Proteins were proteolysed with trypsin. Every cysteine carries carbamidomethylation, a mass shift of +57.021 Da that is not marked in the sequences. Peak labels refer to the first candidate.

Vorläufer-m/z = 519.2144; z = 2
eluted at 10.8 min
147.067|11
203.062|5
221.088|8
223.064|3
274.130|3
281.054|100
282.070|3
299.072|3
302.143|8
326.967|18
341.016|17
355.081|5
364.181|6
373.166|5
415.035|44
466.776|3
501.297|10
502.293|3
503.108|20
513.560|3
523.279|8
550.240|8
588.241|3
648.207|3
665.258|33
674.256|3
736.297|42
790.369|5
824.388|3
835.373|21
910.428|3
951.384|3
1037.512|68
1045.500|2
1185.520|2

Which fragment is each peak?
373.166 b4 | 550.240 y5 | 665.258 y6 | 674.256 b7 | 736.297 y7 | 835.373 y8

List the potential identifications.
SDVADGEGCK
Est. probability: 0.99

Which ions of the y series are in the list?
y5, y6, y7 and y8.

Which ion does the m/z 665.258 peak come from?
It is y6 at m/z 665.258: the last 6 residues (DGEGCK), charge 1+.

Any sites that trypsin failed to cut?
There are none.